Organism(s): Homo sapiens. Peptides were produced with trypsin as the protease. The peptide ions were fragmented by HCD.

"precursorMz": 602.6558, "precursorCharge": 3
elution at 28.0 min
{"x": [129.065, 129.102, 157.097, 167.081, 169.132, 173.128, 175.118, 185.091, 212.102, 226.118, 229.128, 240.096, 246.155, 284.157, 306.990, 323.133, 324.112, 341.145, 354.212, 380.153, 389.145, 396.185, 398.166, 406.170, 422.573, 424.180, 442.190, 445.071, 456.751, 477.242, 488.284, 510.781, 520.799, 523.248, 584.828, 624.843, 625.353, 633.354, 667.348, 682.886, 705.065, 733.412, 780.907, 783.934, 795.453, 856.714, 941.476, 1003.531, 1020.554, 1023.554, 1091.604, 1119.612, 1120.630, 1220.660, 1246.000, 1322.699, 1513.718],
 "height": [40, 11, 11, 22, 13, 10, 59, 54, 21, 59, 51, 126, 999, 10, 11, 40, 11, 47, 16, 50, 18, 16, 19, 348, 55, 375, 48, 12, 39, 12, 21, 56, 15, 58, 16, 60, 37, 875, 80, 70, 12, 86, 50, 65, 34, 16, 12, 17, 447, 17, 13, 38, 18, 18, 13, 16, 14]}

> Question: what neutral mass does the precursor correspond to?
A neutral mass of 1804.946 Da follows from (m/z − 1.00728) × 3.

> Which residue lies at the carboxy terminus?
Arginine, written R.

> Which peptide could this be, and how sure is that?
#1 (pyro)-QQTTVPQKPRQVADAR [0.99]

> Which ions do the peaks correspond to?
- 175.118: y1
- 212.102: a2
- 226.118: internal PQ
- 229.128: y2-NH3
- 240.096: b2
- 246.155: y2
- 323.133: b3-H2O
- 341.145: b3
- 354.212: internal PQK
- 424.180: b4-H2O
- 442.190: b4
- 456.751: y8^2
- 520.799: y9^2
- 523.248: b5-H2O
- 584.828: y10^2
- 624.843: y11-NH3^2
- 633.354: y11^2
- 667.348: internal PRQVAD
- 682.886: y12^2
- 733.412: y13^2
- 780.907: b14^2
- 783.934: y14^2
- 1023.554: y9-NH3

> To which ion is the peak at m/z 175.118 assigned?
m/z 175.118 corresponds to y1, i.e. the last residue (R), charge 1+.

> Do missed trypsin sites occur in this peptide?
1, located after R10.

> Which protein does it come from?
Polymerase delta-interacting protein 3 (POLDIP3, Q9BY77), residues 103 to 118.

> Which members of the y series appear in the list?
y1, y2, y8, y9, y10, y11, y12, y13 and y14.